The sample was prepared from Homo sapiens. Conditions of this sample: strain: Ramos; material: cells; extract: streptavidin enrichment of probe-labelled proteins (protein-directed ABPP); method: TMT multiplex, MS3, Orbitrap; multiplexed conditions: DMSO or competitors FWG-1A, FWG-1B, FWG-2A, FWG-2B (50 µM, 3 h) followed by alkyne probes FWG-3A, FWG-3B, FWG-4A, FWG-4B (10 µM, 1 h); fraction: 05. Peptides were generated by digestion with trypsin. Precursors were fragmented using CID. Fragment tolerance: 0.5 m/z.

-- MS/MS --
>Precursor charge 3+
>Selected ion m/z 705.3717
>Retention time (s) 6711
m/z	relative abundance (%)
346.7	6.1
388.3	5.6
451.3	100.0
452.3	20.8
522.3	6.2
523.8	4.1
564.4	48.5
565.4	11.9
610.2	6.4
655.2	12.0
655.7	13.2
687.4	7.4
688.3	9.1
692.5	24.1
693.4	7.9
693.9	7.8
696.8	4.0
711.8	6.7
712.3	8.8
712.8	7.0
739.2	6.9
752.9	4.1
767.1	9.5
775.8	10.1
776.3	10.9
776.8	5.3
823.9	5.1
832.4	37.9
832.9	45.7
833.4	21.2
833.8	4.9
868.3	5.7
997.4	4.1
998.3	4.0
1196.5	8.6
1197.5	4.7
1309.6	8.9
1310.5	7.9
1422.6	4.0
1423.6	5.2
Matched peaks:
mz,ion
451.3,y1
564.4,y2
692.5,y3
346.7,y3++
523.8,y6++
688.3,y9++
752.9,y10++
610.2,b5
739.2,b6
868.3,b7
997.4,b8
1196.5,b10
1309.6,b11
655.7,b11++
1422.6,b12
712.3,b12++
776.3,b13++
832.9,b14++
767.1,b13-H2O++
452.3,y1 isotope
565.4,y2 isotope
693.4,y3 isotope
1197.5,b10 isotope
1310.5,b11 isotope
Assignment: VDM[Oxidation]TFEEEAQLLQLK[TMTpro]
How sure: very strong, 99%
Other contenders: none found
Share of listed intensity explained: 72% | Cleavages seen: 10 of 14 | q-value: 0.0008 | Protein match: Peptidyl-prolyl cis-trans isomerase FKBP8 (FKBP8, Q14318) | Taxon: Homo sapiens | Measured neutral mass: 2113.093 Da | Stretches of unproven order: V1-F5